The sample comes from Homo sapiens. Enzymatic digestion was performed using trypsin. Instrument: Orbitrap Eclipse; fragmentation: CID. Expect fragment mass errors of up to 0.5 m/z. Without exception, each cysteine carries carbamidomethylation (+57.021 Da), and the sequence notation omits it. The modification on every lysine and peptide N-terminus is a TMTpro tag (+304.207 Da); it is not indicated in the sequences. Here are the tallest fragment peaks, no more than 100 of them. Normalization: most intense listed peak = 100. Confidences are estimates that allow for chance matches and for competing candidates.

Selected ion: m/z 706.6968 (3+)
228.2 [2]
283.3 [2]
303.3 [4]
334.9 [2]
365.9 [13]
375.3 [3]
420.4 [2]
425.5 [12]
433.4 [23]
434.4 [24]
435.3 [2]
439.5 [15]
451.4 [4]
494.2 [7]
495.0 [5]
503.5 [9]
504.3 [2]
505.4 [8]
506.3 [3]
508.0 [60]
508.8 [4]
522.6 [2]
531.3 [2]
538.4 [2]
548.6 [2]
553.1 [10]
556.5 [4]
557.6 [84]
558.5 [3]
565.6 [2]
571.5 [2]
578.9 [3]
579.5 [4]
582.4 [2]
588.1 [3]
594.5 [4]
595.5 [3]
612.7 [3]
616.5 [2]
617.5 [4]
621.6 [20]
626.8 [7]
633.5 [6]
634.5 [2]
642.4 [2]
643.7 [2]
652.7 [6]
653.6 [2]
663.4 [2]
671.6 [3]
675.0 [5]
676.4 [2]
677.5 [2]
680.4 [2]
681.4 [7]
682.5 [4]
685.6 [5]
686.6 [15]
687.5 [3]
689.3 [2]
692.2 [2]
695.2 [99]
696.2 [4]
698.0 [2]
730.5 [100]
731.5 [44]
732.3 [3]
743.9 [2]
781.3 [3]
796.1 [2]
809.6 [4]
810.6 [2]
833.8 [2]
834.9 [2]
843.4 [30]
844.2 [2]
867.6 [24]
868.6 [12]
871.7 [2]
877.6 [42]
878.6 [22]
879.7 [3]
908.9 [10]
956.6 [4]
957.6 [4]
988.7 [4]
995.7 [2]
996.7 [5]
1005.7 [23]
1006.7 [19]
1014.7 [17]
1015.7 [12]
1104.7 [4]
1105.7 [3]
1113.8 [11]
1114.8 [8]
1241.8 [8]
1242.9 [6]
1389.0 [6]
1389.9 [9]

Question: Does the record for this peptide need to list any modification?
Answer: No, none.

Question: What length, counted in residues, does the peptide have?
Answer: 15 residues.

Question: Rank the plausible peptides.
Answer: QPSSYFVQFPQAMQR
ID confidence: confident, 99%
Alternatives: nothing close

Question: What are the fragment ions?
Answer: y2 (303.3), y6(2+) (365.9), b1 (433.4), y3 (434.4), y3 isotope (435.3), y7(2+) (439.5), y8(2+) (503.5), y4 (505.4), y4 isotope (506.3), b6(2+) (508.0), y9(2+) (553.1), b7(2+) (557.6), b3 (617.5), b8(2+) (621.6), y5 (633.5), y5 isotope (634.5), b4-H2O (686.6), b9(2+) (695.2), y6 (730.5), y6 isotope (731.5), b12(2+) or y14(2+) (843.4), b5 (867.6), b5 isotope (868.6), y7 (877.6), y7 isotope (878.6), b13(2+) (908.9), b6-H2O (996.7), y8 (1005.7), y8 isotope (1006.7), b6 (1014.7), b6 isotope (1015.7), y9 (1104.7), y9 isotope (1105.7), b7 (1113.8), b7 isotope (1114.8), b8 (1241.8), b8 isotope (1242.9), b9 (1389.0)

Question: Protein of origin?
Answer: Kynurenine--oxoglutarate transaminase 1 (KYAT1, Q16773), residues 301 to 315.